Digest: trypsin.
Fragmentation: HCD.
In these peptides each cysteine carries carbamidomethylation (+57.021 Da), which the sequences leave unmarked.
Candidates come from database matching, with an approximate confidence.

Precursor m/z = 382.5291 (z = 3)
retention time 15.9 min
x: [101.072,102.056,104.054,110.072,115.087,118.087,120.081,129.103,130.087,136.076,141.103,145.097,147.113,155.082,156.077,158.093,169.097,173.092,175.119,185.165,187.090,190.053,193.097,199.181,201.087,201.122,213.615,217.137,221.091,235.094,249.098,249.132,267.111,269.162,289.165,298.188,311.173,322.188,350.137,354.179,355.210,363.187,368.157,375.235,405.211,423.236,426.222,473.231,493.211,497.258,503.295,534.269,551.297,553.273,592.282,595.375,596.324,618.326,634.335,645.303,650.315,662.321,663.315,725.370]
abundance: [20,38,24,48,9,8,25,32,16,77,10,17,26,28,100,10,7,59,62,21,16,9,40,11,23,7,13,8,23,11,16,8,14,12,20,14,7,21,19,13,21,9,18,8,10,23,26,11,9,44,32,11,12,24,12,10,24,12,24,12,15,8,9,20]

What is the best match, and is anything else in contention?
#1 TEHVQQTFR	0.99

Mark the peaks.
imm. Q 101.072
imm. E 102.056
imm. H 110.072
imm. F 120.081
y1-NH3 158.093
y1 175.119
y2 322.188
b3 368.157
y3 423.236
y4-NH3 534.269
y4 551.297
y5-NH3 662.321

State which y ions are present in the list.
y1, y2, y3 and y4.

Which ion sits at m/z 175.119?
Identity of m/z 175.119: y1 - the last residue (R), charge 1+.

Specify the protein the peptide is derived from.
Heat shock protein beta-7 (HSPB7, Q9UBY9), residues 157 to 165.